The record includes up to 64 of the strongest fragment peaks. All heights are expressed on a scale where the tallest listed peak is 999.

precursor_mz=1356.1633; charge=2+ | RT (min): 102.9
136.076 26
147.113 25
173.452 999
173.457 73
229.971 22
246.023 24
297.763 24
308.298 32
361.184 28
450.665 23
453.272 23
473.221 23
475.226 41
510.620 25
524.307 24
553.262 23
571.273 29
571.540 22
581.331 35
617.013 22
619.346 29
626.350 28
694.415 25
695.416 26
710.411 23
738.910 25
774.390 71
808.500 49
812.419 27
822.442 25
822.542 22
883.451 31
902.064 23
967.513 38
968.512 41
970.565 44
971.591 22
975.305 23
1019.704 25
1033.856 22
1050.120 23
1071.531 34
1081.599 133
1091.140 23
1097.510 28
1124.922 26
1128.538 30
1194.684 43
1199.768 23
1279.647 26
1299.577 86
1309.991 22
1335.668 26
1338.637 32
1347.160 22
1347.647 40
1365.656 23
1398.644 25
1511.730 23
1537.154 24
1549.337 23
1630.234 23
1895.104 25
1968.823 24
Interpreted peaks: 1299.577 (y11), 774.390 (y6), 475.226 (y4), 1347.647 (p-NH3^2+), 883.451 (b10), 1128.538 (y21^2+), 571.273 (b6), 1097.510 (y9), 361.184 (y3), 812.419 (b9), 1398.644 (y12), 1511.730 (y13), 553.262 (b6-H2O), 1347.160 (p-H2O^2+)
Top candidate: VGLADDIGAAVSMLVSDDAHWINGER - 90%
Chemical formula: C116H183N33O40S; Calculated mass: 2710.3021 Da; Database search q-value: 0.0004; Measured neutral mass: 2710.312 Da; Residues the ladder does not order: V1-D5, I7-A9, V11-M13, S16-D17, D18-H20, W21-I22, G24-R26

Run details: Species listed for the study: Sulfurospirillum multivorans and Sulfurospirillum cavolei NBRC 109482. Recorded for this sample: material: cells; extract: crude extract, short SDS gel cleanup. Digestion was done with trypsin. The mass spectrometer used was Orbitrap Fusion, with HCD as the fragmentation method.